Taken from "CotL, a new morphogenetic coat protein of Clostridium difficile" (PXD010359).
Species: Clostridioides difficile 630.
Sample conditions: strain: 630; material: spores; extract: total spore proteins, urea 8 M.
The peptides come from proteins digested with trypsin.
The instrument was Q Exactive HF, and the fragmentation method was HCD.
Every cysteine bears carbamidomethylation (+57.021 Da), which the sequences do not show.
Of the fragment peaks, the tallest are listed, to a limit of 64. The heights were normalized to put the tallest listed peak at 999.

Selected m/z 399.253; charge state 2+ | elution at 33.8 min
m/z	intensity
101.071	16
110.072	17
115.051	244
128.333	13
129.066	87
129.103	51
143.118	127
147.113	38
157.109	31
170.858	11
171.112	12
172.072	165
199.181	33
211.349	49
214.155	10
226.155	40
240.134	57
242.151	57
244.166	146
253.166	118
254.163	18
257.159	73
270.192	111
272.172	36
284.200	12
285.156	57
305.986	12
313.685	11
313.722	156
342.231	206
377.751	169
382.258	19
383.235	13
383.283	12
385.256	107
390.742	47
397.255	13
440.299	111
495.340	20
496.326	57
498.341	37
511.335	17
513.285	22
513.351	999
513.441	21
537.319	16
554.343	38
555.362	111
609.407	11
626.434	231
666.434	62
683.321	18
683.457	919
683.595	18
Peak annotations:
- 147.11: y1
- 244.17: y2
- 513.35: y4
- 626.43: y5
- 313.72: y5^2
- 683.46: y6
- 342.23: y6^2
- 115.05: b1
- 172.07: b2
- 285.16: b3
- 554.34: b5
- 129.10: y1-H2O
- 226.16: y2-H2O
- 382.26: y3-H2O
- 495.34: y4-H2O
- 496.33: y4-NH3
- 609.41: y5-NH3
- 666.43: y6-NH3
- 537.32: b5-NH3
- 257.16: a3
- 390.74: p-NH3^2
- 143.12: internal GL-CO
- 171.11: internal GL
- 254.16: internal RP
- 270.19: internal IR
- 284.20: internal GLI
- 440.30: internal GLIR
Rank 1: [Carbamyl]-AGLIRPK (0.85); alternatively something unlisted (0.15)
Mods: carbamylation on the N-terminus
Molecular formula: C35H64N12O9
Theoretical neutral mass: 796.4919 Da
Explained intensity: 78%
Backbone bonds with an ion: 5 of 6
Source protein: Ferredoxin/flavodoxin oxidoreductase,alpha subunit (CD630_01160, Q18CK8)
Position in protein: 276-282
Observed mass: 796.491 Da